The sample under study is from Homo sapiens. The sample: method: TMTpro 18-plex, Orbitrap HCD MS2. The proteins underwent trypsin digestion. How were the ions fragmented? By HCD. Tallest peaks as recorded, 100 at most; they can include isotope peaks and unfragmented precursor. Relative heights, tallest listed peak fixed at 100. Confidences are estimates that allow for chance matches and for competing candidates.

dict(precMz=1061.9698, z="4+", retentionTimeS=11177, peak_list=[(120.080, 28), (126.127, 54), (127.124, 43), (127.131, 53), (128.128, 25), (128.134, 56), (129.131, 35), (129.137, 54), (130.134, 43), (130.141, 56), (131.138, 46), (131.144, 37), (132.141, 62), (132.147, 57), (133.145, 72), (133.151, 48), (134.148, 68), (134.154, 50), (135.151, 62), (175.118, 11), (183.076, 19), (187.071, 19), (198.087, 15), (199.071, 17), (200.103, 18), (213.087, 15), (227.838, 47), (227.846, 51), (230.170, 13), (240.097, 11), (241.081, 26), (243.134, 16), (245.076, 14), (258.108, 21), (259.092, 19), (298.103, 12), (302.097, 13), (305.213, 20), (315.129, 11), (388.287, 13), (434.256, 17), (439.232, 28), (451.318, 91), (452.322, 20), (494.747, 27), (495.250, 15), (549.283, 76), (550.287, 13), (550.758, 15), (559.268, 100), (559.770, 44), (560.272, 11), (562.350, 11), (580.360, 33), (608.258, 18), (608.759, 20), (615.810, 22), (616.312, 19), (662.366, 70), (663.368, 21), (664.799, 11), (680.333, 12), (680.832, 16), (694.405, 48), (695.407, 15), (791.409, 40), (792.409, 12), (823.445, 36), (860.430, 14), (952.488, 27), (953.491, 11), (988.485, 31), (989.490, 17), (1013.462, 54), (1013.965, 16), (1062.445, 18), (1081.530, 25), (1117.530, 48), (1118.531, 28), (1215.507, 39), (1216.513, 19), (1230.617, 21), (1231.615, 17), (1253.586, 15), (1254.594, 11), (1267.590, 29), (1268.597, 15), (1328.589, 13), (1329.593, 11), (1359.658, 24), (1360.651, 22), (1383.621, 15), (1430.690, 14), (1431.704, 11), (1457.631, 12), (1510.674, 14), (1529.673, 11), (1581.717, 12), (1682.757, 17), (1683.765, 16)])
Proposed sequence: [+304.2071]-EDIES[+79.9663]QEIEAQEGEDDTFLTAQDGEEEENEK[+304.2071]
Probability: 0.99
Alternatives: none
Precursor mass error: +0.9 ppm
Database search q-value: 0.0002
Protein match: SAFB-like transcription modulator (SLTM, Q9NWH9)
Protein positions: 166-196
Precursor neutral mass: 4243.850 Da
Order not shown by the fragments: S5-E7, A10-L19, Q22-D23, G24-E25
Fragment matches: 451.318 y1 | 580.360 y2 | 694.405 y3 | 823.445 y4 | 952.488 y5 | 1081.530 y6 | 1267.590 y8 | 1510.674 y10 | 1581.717 y11 | 1682.757 y12 | 434.256 b1 | 549.283 b2 | 662.366 b3 | 791.409 b4 | 1215.507 b7 | 1328.589 b8 | 1457.631 b9 | 562.350 y2-H2O | 860.430 b5-H3PO4 | 988.485 b6-H3PO4 | 1117.530 b7-H3PO4 | 1230.617 b8-H3PO4 | 1359.658 b9-H3PO4 | 1430.690 b10-H3PO4 | 187.071 internal EG | 200.103 internal AQ | 240.097 internal QE-H2O | 241.081 internal EE-H2O | 243.134 internal IE | 245.076 internal ED | 258.108 internal QE | 259.092 internal EE | 302.097 internal GED | 315.129 internal QEG | 120.080 imm. F | 305.213 whole tag | 126.127 reporter | 127.124 reporter | 127.131 reporter | 128.128 reporter | 128.134 reporter | 129.131 reporter | 129.137 reporter | 130.134 reporter | 130.141 reporter | 131.138 reporter | 131.144 reporter | 132.141 reporter | 132.147 reporter | 133.145 reporter | 133.151 reporter | 134.148 reporter | 134.154 reporter | 135.151 reporter | 452.322 y1 iso1 | 550.287 b2 iso1 | 663.368 b3 iso1 | 695.407 y3 iso1 | 792.409 b4 iso1 | 953.491 y5 iso1 | 989.490 b6-H3PO4 iso1 | 1118.531 b7-H3PO4 iso1 | 1216.513 b7 iso1 | 1231.615 b8-H3PO4 iso1 | 1268.597 y8 iso1 | 1329.593 b8 iso1 | 1360.651 b9-H3PO4 iso1 | 1431.704 b10-H3PO4 iso1 | 1683.765 y12 iso1